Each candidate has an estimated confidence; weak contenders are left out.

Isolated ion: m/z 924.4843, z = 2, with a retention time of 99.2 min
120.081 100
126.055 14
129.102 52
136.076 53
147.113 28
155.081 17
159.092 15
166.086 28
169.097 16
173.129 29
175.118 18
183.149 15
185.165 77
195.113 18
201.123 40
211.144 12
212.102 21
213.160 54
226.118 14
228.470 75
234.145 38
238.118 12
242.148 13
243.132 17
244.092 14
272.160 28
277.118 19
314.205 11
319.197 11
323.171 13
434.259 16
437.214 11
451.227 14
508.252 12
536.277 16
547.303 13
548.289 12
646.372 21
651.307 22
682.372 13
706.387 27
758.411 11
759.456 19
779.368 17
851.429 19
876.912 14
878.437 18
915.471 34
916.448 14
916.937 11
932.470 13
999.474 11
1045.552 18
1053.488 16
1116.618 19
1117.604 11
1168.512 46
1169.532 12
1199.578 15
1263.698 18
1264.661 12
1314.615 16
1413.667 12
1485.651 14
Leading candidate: VLEDQFDEIIVDIATK (99%)
Precursor error: -1.3 ppm; Explained intensity: 32%; Source protein: Kinetochore-associated protein NSL1 homolog (NSL1, Q96IY1); Observed mass: 1846.954 Da; Residues whose order the peaks leave open: V1-L2, E3-Q5, D7-I9, D12-I13, A14-T15
Peaks accounted for: imm. F (120.081); y1-H2O (129.102); y1 (147.113); a2 (185.165); b2 (213.160); a3 (314.205); y3 (319.197); y5 (547.303); y6 (646.372); y7 (759.456); precursor-H2O++ (915.471); y10 (1116.618); y11 (1263.698)

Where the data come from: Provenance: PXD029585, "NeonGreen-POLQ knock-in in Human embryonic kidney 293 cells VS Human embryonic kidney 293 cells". Origin (species): Homo sapiens. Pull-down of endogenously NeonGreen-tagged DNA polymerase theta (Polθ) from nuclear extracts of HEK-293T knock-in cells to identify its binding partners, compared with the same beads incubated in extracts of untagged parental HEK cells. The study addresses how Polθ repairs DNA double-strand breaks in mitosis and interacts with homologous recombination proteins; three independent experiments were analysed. Experimental condition: strain: HEK-293T; material: nuclear extract; extract: mNeonGreen-Trap immunoprecipitation. The digesting enzyme was trypsin. MS2 spectra: HCD, acquired on Orbitrap Exploris 480.